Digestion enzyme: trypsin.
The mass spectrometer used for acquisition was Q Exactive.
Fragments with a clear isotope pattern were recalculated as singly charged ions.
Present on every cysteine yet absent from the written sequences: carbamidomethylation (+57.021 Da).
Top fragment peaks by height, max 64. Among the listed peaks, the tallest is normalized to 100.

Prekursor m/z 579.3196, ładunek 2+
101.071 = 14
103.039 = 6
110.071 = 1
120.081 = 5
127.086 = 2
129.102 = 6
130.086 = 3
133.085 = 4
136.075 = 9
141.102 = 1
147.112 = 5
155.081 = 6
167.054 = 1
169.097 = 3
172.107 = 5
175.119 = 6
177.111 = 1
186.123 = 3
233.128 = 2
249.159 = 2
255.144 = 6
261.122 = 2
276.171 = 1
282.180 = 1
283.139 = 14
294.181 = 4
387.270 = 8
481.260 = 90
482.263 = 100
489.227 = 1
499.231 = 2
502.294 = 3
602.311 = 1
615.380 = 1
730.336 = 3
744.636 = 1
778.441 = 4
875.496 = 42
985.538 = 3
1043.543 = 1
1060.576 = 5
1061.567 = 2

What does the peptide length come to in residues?
10 residues in total.

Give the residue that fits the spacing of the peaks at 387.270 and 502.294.
The difference is 115.024, which corresponds to aspartate (D), residue mass 115.027.

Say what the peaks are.
175.119: y1 +R, 387.270: y3 +LV, 502.294: y4 +D, 615.380: y5 +L, 778.441: y6 +Y, 875.496: y7 +P, 1060.576: y9 +GQ, 155.081: b2 +PG, 283.139: b3 +Q, 985.538: y8-18, 1043.543: y9-17, 127.086: a2, 255.144: a3, 101.071: imm Q, 136.075: imm Y

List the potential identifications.
PGQPYLDLVR
ID confidence: 99%